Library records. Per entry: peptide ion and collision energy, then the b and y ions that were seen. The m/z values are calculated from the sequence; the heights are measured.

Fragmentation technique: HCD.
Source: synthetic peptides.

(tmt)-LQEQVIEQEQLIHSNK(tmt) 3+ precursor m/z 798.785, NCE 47
m/z=343.254 h=530 label=b1
m/z=357.708 h=90 label=y4++
m/z=376.276 h=350 label=y1
m/z=471.313 h=500 label=b2
m/z=490.319 h=290 label=y2
m/z=577.351 h=570 label=y3
m/z=600.355 h=500 label=b3
m/z=714.410 h=190 label=y4
m/z=728.414 h=1000 label=b4
m/z=827.482 h=600 label=b5
m/z=940.578 h=160 label=y6
m/z=1069.609 h=100 label=b7
m/z=1197.668 h=30 label=b8
m/z=1326.710 h=20 label=b9

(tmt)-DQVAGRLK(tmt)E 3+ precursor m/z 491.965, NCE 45
m/z=148.060 h=70 label=y1
m/z=253.163 h=20 label=y2++
m/z=345.197 h=600 label=b1
m/z=387.755 h=20 label=y4++
m/z=416.266 h=30 label=y5++
m/z=428.746 h=160 label=b6++
m/z=451.785 h=80 label=y6++
m/z=473.256 h=1000 label=b2
m/z=485.288 h=40 label=b7++
m/z=501.319 h=80 label=y7++
m/z=505.318 h=340 label=y2
m/z=565.348 h=300 label=y8++
m/z=572.324 h=450 label=b3
m/z=618.402 h=250 label=y3
m/z=643.361 h=190 label=b4
m/z=700.383 h=90 label=b5
m/z=831.525 h=20 label=y5
m/z=902.562 h=40 label=y6
m/z=969.568 h=30 label=b7

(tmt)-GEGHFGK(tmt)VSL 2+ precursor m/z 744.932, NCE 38
m/z=110.071 h=110 label=imm(H)
m/z=287.192 h=150 label=b1
m/z=416.234 h=500 label=b2
m/z=473.256 h=280 label=b3
m/z=586.335 h=1000 label=b7++
m/z=610.315 h=670 label=b4
m/z=635.869 h=430 label=b8++
m/z=675.460 h=140 label=y4
m/z=679.385 h=430 label=b9++
m/z=732.482 h=540 label=y5
m/z=757.383 h=370 label=b5
m/z=814.405 h=150 label=b6
m/z=879.550 h=540 label=y6
m/z=1073.630 h=280 label=y8

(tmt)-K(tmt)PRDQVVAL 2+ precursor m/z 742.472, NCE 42
m/z=132.102 h=111 label=y1
m/z=203.139 h=139 label=y2
m/z=478.308 h=1000 label=b4++
m/z=529.334 h=14 label=y5
m/z=542.337 h=611 label=b5++
m/z=587.428 h=472 label=b1
m/z=591.872 h=472 label=b6++
m/z=641.406 h=403 label=b7++
m/z=676.924 h=153 label=b8++
m/z=897.515 h=389 label=y8
m/z=955.609 h=42 label=b4
m/z=1083.667 h=28 label=b5
m/z=1182.736 h=42 label=b6

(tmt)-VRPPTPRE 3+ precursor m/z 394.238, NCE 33
m/z=148.060 h=131 label=y1
m/z=243.174 h=1000 label=b2++
m/z=291.700 h=82 label=b3++
m/z=300.161 h=115 label=y5++
m/z=329.239 h=459 label=b1
m/z=348.687 h=394 label=y6++
m/z=390.750 h=705 label=b5++
m/z=401.214 h=885 label=y3
m/z=426.738 h=66 label=y7++
m/z=485.340 h=131 label=b2
m/z=502.262 h=295 label=y4
m/z=599.315 h=738 label=y5
m/z=696.367 h=721 label=y6

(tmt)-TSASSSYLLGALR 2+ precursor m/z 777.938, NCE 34
m/z=175.119 h=1000 label=y1
m/z=288.203 h=90 label=y2
m/z=331.218 h=610 label=b1
m/z=359.240 h=50 label=y3
m/z=416.262 h=210 label=y4
m/z=418.250 h=300 label=b2
m/z=489.287 h=280 label=b3
m/z=529.346 h=130 label=y5
m/z=576.319 h=220 label=b4
m/z=642.430 h=90 label=y6
m/z=663.351 h=130 label=b5
m/z=750.383 h=300 label=b6
m/z=805.493 h=80 label=y7
m/z=892.525 h=90 label=y8
m/z=913.446 h=410 label=b7
m/z=979.557 h=120 label=y9
m/z=1026.531 h=370 label=b8
m/z=1066.589 h=200 label=y10
m/z=1137.626 h=150 label=y11
m/z=1139.615 h=160 label=b9
m/z=1196.636 h=100 label=b10
m/z=1224.658 h=370 label=y12
m/z=1267.673 h=100 label=b11
m/z=1380.757 h=70 label=b12

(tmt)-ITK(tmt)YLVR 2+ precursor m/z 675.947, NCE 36
m/z=175.119 h=1000 label=y1
m/z=274.187 h=50 label=y2
m/z=343.254 h=320 label=b1
m/z=387.271 h=50 label=y3
m/z=444.302 h=60 label=b2
m/z=454.300 h=50 label=y5++
m/z=482.815 h=160 label=b4++
m/z=504.824 h=50 label=y6++
m/z=539.357 h=510 label=b5++
m/z=550.335 h=110 label=y4
m/z=588.891 h=450 label=b6++
m/z=801.560 h=120 label=b3
m/z=907.593 h=90 label=y5
m/z=964.623 h=190 label=b4
m/z=1008.640 h=440 label=y6
m/z=1077.707 h=340 label=b5
m/z=1176.776 h=680 label=b6

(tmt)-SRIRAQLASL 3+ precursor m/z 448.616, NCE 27
m/z=132.102 h=667 label=y1
m/z=219.134 h=1000 label=y2
m/z=237.155 h=111 label=b2++
m/z=471.296 h=111 label=b6++
m/z=527.838 h=333 label=b7++
m/z=563.356 h=1000 label=b8++
m/z=606.872 h=778 label=b9++

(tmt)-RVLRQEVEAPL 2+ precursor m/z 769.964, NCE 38
m/z=229.155 h=800 label=y2
m/z=300.192 h=80 label=y3
m/z=386.271 h=130 label=b1
m/z=441.795 h=50 label=b5++
m/z=506.317 h=320 label=b6++
m/z=555.851 h=80 label=b7++
m/z=620.372 h=1000 label=b8++
m/z=655.891 h=260 label=b9++
m/z=704.417 h=130 label=b10++
m/z=754.525 h=20 label=b4
m/z=941.505 h=30 label=y8
m/z=1054.589 h=40 label=y9
m/z=1153.658 h=80 label=y10
m/z=1310.774 h=30 label=b9

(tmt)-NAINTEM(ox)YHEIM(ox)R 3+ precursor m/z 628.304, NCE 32
m/z=175.119 h=428 label=y1
m/z=344.213 h=143 label=b1
m/z=351.174 h=428 label=y5++
m/z=415.250 h=428 label=b2
m/z=432.705 h=286 label=y6++
m/z=435.238 h=286 label=y3
m/z=506.223 h=286 label=y7++
m/z=528.334 h=714 label=b3
m/z=564.281 h=571 label=y4
m/z=642.377 h=1000 label=b4
m/z=701.340 h=571 label=y5
m/z=724.838 h=286 label=b10++
m/z=743.425 h=428 label=b5
m/z=781.380 h=143 label=b11++
m/z=854.897 h=143 label=b12++
m/z=864.403 h=428 label=y6
m/z=872.468 h=857 label=b6
m/z=1011.439 h=143 label=y7
m/z=1019.503 h=286 label=b7

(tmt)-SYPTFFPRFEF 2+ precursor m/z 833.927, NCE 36
m/z=166.086 h=40 label=y1
m/z=295.129 h=10 label=y2
m/z=317.202 h=730 label=b1
m/z=442.197 h=20 label=y3
m/z=480.266 h=610 label=b2
m/z=613.332 h=200 label=b8++
m/z=686.866 h=20 label=b9++
m/z=695.351 h=320 label=y5
m/z=751.388 h=220 label=b10++
m/z=825.434 h=730 label=b5
m/z=842.420 h=180 label=y6
m/z=972.503 h=460 label=b6
m/z=989.488 h=130 label=y7
m/z=1090.536 h=140 label=y8
m/z=1187.588 h=1000 label=y9
m/z=1350.652 h=310 label=y10